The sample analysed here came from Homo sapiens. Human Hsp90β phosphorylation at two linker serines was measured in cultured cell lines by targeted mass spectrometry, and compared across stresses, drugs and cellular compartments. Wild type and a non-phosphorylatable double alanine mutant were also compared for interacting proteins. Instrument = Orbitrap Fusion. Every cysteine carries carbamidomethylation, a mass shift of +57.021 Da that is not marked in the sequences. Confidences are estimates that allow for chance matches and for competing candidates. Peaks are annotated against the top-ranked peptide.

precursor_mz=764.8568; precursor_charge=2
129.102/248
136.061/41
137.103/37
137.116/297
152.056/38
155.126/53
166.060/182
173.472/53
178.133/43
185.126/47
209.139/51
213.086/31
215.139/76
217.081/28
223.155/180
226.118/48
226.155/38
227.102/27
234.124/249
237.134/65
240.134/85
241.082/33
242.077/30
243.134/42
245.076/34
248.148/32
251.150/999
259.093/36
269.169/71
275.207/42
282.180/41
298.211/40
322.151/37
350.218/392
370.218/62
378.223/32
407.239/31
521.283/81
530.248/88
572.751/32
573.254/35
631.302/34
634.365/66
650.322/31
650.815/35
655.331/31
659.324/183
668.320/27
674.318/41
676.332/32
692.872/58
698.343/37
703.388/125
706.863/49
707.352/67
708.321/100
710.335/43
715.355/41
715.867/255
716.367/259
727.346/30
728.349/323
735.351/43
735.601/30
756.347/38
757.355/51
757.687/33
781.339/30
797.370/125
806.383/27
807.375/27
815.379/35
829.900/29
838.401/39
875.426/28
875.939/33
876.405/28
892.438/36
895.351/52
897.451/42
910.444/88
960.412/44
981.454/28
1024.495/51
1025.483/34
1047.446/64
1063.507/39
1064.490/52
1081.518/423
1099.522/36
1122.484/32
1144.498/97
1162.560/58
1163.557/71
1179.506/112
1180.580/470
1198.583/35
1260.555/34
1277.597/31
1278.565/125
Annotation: 155.126 is y1; 269.169 is y2; 370.218 is y3; 530.248 is y4; 631.302 is y5; 728.349 is y6; 895.351 is y7; 1122.484 is y9; 1179.506 is y10; 1278.565 is y11; 708.321 is y12 2+; 251.150 is b2; 350.218 is b3; 407.239 is b4; 521.283 is b5; 634.365 is b6; 1260.555 is b11; 137.116 is y1-H2O; 710.335 is y6-H2O; 797.370 is y7-H3PO4; 910.444 is y8-H3PO4; 1024.495 is y9-H3PO4; 1081.518 is y10-H3PO4; 1180.580 is y11-H3PO4; 659.324 is y12-H3PO4 2+; 703.388 is b7-H3PO4; 981.454 is b9-H2O; 1162.560 is b11-H3PO4; 223.155 is a2; 715.867 is parent-H3PO4 2+; 756.347 is parent-NH3 2+; 209.139 is internal HV-CO; 237.134 is internal HV; 716.367 is parent-H3PO4 2+ M+1; 1025.483 is y9-H3PO4 M+1; 1163.557 is b11-H3PO4 M+1
Best hit: LHVGNIS(+79.97)PTCTNK(+8.01), 0.99
Chemical formula: C54[13C]6H102N17[15N]2O23PS | Calculated monoisotopic mass: 1527.6996 Da | Matched intensity: 64% | Cleavages seen: 12 of 12 | Source protein: RNA-binding protein 4 (RBM4, Q9BWF3) | Residues: 80-92 | Neutral mass: 1527.699 Da | Order taken from the database: none